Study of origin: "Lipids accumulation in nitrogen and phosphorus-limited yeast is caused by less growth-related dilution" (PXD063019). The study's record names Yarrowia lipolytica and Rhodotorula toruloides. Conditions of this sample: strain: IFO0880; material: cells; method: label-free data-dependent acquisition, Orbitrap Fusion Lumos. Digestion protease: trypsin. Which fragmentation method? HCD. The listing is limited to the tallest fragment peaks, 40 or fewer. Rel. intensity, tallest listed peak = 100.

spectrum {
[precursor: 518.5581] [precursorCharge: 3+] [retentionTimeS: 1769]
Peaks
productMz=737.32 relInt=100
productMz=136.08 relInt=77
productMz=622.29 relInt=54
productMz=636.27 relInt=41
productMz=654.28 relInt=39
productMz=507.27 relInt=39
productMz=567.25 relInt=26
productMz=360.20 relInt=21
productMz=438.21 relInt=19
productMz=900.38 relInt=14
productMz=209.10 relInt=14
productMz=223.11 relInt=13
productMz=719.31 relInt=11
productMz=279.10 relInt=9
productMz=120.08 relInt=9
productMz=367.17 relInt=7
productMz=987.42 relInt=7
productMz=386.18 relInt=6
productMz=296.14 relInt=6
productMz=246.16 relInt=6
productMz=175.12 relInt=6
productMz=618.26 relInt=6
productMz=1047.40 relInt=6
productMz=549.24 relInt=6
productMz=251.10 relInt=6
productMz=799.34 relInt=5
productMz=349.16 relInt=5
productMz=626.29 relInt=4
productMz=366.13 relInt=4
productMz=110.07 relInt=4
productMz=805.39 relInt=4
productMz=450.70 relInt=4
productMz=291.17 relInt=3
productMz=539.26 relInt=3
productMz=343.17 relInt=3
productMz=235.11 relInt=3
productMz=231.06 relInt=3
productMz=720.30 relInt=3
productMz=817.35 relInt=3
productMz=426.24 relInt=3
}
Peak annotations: 737.32: y6+ | 136.08: imm. Y | 622.29: y5+ | 636.27: b7-H2O+ | 654.28: b7+ | 507.27: y4+ | 567.25: b6+ | 360.20: y3+ | 438.21: b5+ | 900.38: y7+ | 209.10: b2+ | 223.11: internal-SY-CO | 719.31: y6-H2O+ | 279.10: internal-YD | 120.08: imm. F | 367.17: b4+ | 987.42: y8+ | 296.14: b3+ | 246.16: y2+ | 175.12: y1+ | 1047.40: b10+ | 549.24: b6-H2O+ | 251.10: internal-SY | 799.34: b8-H2O+ | 349.16: b4-H2O+ | 626.29: a7+ | 366.13: internal-SYD | 110.07: imm. H | 450.70: y7++ | 539.26: a6+ | 343.17: y3-NH3+ | 231.06: internal-DD | 720.30: y6-NH3+ | 817.35: b8+
Proposed sequence: AHSAAESYDDFNAR
Match confidence: 99%
Could also be: -
Formula: C65H92N20O25 | Error: -1.1 ppm | Share of listed intensity explained: 96% | Bond coverage: 12 of 13 | Observed mass: 1552.652 Da